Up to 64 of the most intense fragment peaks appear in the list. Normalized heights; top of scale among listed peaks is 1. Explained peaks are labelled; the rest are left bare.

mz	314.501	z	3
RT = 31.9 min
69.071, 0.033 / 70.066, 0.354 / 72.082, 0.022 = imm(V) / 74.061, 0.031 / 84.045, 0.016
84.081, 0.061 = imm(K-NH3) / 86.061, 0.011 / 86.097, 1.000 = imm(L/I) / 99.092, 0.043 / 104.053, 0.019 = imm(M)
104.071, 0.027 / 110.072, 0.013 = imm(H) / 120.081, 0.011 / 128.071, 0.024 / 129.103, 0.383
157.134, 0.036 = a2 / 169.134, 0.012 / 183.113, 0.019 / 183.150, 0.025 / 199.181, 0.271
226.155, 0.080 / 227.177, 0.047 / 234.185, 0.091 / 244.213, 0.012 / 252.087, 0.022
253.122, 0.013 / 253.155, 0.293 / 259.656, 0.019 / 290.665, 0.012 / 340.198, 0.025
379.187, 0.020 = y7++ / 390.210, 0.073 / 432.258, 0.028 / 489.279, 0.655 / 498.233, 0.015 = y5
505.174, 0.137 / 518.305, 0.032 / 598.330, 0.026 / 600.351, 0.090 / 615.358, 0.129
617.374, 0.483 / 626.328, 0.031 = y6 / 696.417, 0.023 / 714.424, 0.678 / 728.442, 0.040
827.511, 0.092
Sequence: ALMKDAHGV (90%)
Chemical formula: C40H68N12O12S | Calculated mass: 940.4800 Da | Backbone bonds with an ion: 3 of 8 | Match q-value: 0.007 | Source protein: Intraflagellar transport protein 22 homolog (IFT22, Q9H7X7) | Residues: 76-84 | Neutral mass: 940.481 Da | Order not fixed by the main ion series: A1-L2, D5-V9

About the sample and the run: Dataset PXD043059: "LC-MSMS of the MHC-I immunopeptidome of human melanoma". Sample from Homo sapiens. The study maps the MHC class I immunopeptidome of human melanoma to identify tumor antigens for immunotherapy. HLA class I-bound peptides were immunopurified and sequenced by LC-MS/MS, and the peptides were identified against sample-specific databases built from RNA-sequencing. The deposited runs come from several melanoma samples (cell lines or tumor tissues), each injected once or twice, with no treatment groups. The sample: extract: MHC class I immunoprecipitated peptides. Protease digestion: not performed. Tandem mass spectra were obtained on orbitrap.